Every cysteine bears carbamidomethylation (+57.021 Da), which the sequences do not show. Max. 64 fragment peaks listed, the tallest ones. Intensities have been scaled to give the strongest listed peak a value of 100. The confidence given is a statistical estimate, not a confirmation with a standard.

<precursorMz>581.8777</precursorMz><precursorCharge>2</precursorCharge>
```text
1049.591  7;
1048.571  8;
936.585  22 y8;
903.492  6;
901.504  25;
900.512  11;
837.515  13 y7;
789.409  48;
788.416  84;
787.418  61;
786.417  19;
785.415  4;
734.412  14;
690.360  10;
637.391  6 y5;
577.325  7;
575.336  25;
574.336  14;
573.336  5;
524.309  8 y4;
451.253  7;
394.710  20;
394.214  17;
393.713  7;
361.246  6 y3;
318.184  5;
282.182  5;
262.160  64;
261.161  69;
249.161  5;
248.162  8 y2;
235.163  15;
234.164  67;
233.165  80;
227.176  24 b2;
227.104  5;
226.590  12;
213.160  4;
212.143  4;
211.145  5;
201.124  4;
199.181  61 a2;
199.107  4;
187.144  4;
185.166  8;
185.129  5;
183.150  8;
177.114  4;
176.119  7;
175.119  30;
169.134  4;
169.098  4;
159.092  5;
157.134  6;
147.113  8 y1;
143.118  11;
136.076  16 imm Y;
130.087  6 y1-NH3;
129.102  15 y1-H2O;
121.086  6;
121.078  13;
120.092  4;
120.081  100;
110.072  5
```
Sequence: LIVSLLYLTK
P(correct): 99%
Close rivals: none found
Modified residues: none | Chemical formula: C57H99N11O14 | Calculated monoisotopic mass: 1161.7373 Da | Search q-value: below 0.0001 | Stretches of unproven order: S4-L5

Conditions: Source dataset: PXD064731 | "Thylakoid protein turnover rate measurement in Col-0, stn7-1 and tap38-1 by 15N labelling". Organism: Arabidopsis thaliana. Conditions of this sample: strain: Col-0; genotype: wild type; treatment: 15N metabolic labelling. Peptides were generated by digestion with trypsin. Mass spectrometer Orbitrap Exploris 240, fragmentation HCD.